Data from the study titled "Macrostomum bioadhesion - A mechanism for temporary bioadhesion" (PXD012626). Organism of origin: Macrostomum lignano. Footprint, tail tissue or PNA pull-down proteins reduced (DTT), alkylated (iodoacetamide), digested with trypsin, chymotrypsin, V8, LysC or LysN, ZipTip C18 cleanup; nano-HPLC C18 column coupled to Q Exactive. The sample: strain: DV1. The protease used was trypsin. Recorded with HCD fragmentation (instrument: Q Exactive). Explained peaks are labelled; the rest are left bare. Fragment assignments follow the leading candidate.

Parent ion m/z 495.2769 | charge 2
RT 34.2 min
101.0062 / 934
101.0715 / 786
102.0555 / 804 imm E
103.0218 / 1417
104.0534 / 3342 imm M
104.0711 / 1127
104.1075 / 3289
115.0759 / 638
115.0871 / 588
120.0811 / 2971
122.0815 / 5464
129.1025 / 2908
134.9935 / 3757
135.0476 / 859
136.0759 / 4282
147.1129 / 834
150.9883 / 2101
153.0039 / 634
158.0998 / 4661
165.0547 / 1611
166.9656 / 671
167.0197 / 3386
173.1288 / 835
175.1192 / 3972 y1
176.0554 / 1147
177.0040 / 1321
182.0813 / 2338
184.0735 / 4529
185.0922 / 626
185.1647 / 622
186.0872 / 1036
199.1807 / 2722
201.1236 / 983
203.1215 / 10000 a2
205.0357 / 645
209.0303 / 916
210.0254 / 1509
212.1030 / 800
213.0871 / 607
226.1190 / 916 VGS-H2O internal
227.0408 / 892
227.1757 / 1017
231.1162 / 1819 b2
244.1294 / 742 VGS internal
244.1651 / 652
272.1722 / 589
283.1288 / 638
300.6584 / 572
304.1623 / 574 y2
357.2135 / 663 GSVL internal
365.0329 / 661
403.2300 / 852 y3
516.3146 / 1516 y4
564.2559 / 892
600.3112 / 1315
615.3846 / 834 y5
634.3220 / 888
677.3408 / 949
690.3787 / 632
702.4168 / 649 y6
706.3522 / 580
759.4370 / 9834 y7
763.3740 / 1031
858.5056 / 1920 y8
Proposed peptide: MVGSVLVER [very strong, 99%]
Molecular formula: C42H76N12O13S | Monoisotopic mass: 988.5376 Da | Precursor error: +1.7 ppm | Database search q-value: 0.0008 | From protein: Prefoldin subunit 2 (BOX15_Mlig000929g2, A0A267GCQ8) | Protein positions: 82-90 | Observed mass: 988.539 Da